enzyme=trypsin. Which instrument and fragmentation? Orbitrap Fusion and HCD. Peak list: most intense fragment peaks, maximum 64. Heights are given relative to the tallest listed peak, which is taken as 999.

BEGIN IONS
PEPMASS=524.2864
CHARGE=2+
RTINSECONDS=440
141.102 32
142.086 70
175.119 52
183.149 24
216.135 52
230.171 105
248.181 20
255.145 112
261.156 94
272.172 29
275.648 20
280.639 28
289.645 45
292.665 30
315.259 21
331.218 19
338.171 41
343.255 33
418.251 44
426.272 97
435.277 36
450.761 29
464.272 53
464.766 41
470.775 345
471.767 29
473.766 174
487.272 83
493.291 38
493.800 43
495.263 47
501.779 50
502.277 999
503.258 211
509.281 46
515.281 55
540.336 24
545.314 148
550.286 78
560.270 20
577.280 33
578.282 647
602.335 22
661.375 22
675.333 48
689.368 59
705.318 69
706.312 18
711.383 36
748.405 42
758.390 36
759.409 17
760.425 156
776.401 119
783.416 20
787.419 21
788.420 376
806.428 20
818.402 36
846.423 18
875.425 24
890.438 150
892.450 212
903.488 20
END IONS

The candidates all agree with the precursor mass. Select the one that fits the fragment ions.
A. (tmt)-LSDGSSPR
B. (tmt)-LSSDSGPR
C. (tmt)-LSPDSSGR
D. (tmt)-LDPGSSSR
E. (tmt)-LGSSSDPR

A, peptide (tmt)-LSDGSSPR.

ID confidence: 99%
Assigned peaks: 175.119 (y1) | 272.172 (y2) | 503.258 (y5) | 705.318 (y7) | 343.255 (b1) | 545.314 (b3) | 602.335 (b4) | 689.368 (b5) | 776.401 (b6) | 255.145 (y2-NH3) | 758.390 (b6-H2O) | 315.259 (a1) | 661.375 (a5) | 748.405 (a6) | 515.281 (parent-H2O(2+)) | 230.171 (tag ion)